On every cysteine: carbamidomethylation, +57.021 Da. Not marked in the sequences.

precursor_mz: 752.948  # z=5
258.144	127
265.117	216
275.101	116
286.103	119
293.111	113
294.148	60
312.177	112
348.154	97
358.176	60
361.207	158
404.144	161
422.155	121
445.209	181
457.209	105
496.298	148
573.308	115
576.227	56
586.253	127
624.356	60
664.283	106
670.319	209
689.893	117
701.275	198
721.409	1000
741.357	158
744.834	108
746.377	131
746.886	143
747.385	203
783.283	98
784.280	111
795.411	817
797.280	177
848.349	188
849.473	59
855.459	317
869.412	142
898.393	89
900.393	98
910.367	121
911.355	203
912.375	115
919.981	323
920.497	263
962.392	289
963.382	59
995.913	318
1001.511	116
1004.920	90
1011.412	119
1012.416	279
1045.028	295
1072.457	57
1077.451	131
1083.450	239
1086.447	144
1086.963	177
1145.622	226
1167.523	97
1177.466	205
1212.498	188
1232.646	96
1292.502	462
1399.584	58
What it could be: {"SSEPVREDSSGMHHENQTYPPYSPQAQPQAIHR": 0.90}
Molecular formula: C159H238N50O55S
Calculated monoisotopic mass: 3759.7084 Da
Backbone bonds with an ion: 13 of 32
Organism: Mus musculus
Peak identities:
258.144	127 n/a
265.117	216 n/a
275.101	116 n/a
286.103	119 b3-H2O
293.111	113 n/a
294.148	60 n/a
312.177	112 y2
348.154	97 internal PYS
358.176	60 internal YPP
361.207	158 y6++
404.144	161 n/a
422.155	121 n/a
445.209	181 internal PPYS
457.209	105 n/a
496.298	148 y4
573.308	115 y10++
576.227	56 n/a
586.253	127 n/a
624.356	60 y5
664.283	106 n/a
670.319	209 internal PPYSPQ
689.893	117 n/a
701.275	198 n/a
721.409	1000 y6
741.357	158 n/a
744.834	108 n/a
746.377	131 n/a
746.886	143 y13++
747.385	203 y13++ iso1
783.283	98 n/a
784.280	111 n/a
795.411	817 y14++
797.280	177 n/a
848.349	188 n/a
849.473	59 y7
855.459	317 n/a
869.412	142 n/a
898.393	89 n/a
900.393	98 b8
910.367	121 n/a
911.355	203 n/a
912.375	115 n/a
919.981	323 n/a
920.497	263 y8
962.392	289 n/a
963.382	59 n/a
995.913	318 b18-H2O++
1001.511	116 n/a
1004.920	90 b18++
1011.412	119 n/a
1012.416	279 n/a
1045.028	295 n/a
1072.457	57 n/a
1077.451	131 b19-H2O++
1083.450	239 n/a
1086.447	144 b19++
1086.963	177 n/a
1145.622	226 y10
1167.523	97 n/a
1177.466	205 n/a
1212.498	188 n/a
1232.646	96 y11
1292.502	462 n/a
1399.584	58 b13

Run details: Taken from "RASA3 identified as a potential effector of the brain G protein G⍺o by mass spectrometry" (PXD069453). In terms of species, the sample is from Mus musculus. The protein sample was treated with trypsin for digestion. Instrument = Q Exactive Plus.